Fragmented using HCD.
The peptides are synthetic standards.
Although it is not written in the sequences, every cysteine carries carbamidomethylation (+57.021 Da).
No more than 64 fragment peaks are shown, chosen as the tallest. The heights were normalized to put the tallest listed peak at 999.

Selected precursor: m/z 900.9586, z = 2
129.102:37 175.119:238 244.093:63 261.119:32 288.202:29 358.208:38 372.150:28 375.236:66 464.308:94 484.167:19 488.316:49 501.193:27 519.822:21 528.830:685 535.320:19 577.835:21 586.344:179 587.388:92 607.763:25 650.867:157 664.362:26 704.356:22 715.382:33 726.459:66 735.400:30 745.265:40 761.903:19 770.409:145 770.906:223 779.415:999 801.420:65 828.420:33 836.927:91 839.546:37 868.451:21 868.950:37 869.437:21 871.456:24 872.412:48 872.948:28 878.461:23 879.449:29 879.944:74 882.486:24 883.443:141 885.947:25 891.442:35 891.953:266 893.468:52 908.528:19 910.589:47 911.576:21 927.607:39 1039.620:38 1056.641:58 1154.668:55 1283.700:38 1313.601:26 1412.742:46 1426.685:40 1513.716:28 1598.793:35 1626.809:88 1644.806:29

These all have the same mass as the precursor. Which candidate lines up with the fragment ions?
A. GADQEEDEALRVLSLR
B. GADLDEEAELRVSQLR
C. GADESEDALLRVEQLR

GADQEEDEALRVLSLR (A). b and y ions matched in the spectrum: 23 for A, 7 for B and 7 for C.

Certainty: 99%
Peak assignments: 175.12 [y1], 244.09 [b3], 288.20 [y2], 358.21 [y3-NH3], 372.15 [b4], 375.24 [y3], 464.31 [y8^2], 484.17 [b5-NH3], 488.32 [y4], 501.19 [b5], 519.82 [y9-H2O^2], 528.83 [y9^2], 577.84 [y10-NH3^2], 586.34 [y10^2], 587.39 [y5], 607.76 [b11^2], 650.87 [y11^2], 715.38 [y12^2], 726.46 [y6-NH3], 745.27 [b7], 770.41 [y13-H2O^2], 770.91 [y13-NH3^2], 779.42 [y13^2], 828.42 [y14-NH3^2], 836.93 [y14^2], 839.55 [y7-NH3], 891.95 [prec-H2O^2], 910.59 [y8-NH3], 927.61 [y8], 1039.62 [y9-NH3], 1056.64 [y9], 1154.67 [y10-NH3], 1283.70 [y11-NH3], 1313.60 [b12], 1412.74 [y12-NH3], 1426.69 [b13], 1513.72 [b14], 1598.79 [a15], 1626.81 [b15]